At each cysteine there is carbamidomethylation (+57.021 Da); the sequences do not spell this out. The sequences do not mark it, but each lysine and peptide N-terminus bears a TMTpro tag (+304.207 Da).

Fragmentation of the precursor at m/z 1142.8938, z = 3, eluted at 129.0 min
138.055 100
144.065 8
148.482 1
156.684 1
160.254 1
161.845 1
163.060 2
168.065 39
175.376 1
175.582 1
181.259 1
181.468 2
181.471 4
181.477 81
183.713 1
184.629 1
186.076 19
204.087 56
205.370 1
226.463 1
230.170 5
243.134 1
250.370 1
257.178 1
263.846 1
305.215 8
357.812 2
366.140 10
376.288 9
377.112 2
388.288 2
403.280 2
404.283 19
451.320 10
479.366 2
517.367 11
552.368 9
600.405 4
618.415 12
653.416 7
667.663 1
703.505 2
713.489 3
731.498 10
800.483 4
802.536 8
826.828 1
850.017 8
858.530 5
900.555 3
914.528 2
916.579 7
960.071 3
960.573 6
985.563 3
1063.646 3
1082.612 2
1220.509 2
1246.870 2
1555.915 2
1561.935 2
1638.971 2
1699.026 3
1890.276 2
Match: VLTLANFTTK carrying about 1711 Da of N-glycan of unsettled composition, high, 90%
Fragment ions:
HexNAc fragment oxonium: 138.055
HexNAc oxonium: 204.087
HexNAc-2H2O oxonium: 168.065
HexNAc-H2O oxonium: 186.076
b1: 404.283
b3: 618.415
b2: 517.367
HexHexNAc oxonium: 366.140
y1: 451.320
b4: 731.498
y2: 552.368
a1: 376.288
HexNAc fragment oxonium: 144.065
intact tag: 305.215
b5: 802.536
y3: 653.416
b6: 916.579
Y1^2 isotope: 960.573
Y0^2: 858.530
y4: 800.483
b3-18: 600.405
b7: 1063.646
Y1^2: 960.071
b4-18: 713.489
y6: 985.563
y5: 914.528
a4: 703.505

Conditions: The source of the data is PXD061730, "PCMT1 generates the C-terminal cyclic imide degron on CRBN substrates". Species listed for the study: Homo sapiens and Mus musculus. Conditions of this sample: run type: fraction series; material: hippocampus; tmt channels: wild type and Crbn knockout mice (4 each); fraction: 10. The protease here was trypsin. Fragmentation: HCD; instrument: Orbitrap Eclipse.